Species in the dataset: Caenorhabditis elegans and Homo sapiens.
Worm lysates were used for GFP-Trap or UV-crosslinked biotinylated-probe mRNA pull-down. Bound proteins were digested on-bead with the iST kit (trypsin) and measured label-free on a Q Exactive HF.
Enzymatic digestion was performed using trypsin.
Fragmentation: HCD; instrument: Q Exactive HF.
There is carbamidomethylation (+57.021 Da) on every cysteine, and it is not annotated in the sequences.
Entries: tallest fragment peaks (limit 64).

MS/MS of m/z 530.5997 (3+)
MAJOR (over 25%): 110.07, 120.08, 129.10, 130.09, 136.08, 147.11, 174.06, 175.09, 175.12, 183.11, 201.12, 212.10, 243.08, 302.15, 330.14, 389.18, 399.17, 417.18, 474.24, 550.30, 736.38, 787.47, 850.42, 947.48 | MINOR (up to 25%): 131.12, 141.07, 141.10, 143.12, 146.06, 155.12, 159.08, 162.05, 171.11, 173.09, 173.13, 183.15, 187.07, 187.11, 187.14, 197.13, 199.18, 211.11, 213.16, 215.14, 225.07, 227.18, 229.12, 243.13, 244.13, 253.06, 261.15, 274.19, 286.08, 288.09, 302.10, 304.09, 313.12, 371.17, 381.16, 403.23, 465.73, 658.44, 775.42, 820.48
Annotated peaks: 147.11 y1 +K, 658.44 y5, 787.47 y6 +E, 229.12 b2 +EV, 129.10 y1-18, 130.09 y1-17, 211.11 b2-18, 201.12 a2
What it could be: {"EVADDAW[Oxidation]EELLRK": "very low"}